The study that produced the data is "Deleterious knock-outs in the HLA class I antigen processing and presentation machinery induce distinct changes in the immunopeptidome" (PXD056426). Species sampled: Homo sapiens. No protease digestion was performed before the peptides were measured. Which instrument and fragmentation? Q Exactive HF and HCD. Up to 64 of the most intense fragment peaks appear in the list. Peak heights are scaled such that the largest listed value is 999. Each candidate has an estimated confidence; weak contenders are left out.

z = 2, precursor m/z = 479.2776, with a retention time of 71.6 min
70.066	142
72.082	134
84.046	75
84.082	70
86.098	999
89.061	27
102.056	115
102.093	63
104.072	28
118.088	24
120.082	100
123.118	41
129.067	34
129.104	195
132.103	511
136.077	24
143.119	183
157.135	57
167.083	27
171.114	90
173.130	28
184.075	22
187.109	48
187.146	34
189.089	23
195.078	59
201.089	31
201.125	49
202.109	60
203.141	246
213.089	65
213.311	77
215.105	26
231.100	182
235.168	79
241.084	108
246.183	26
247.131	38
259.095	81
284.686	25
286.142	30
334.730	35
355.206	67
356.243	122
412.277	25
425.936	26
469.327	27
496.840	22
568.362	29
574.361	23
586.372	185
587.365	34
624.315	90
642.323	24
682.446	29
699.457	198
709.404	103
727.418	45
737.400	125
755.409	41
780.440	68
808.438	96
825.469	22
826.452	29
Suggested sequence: EELGRGIAL, probability 99%
Monoisotopic mass: 956.5291 Da; Error: +12.1 ppm; Explained intensity: 60%; Bonds covered: 5 of 8; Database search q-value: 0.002; Neutral mass: 956.541 Da; Stretches of unproven order: G4-G6
Assigned peaks: [(84.046, "imm E-H2O"), (86.098, "imm L/I"), (102.056, "a1"), (132.103, "y1"), (143.119, "int. LG-CO"), (171.114, "int. LG"), (203.141, "y2"), (231.100, "a2"), (241.084, "b2-H2O"), (259.095, "b2"), (586.372, "y6"), (624.315, "b6-H2O"), (642.323, "b6"), (699.457, "y7"), (727.418, "a7"), (737.400, "b7-H2O"), (755.409, "b7"), (808.438, "b8-H2O"), (826.452, "b8")]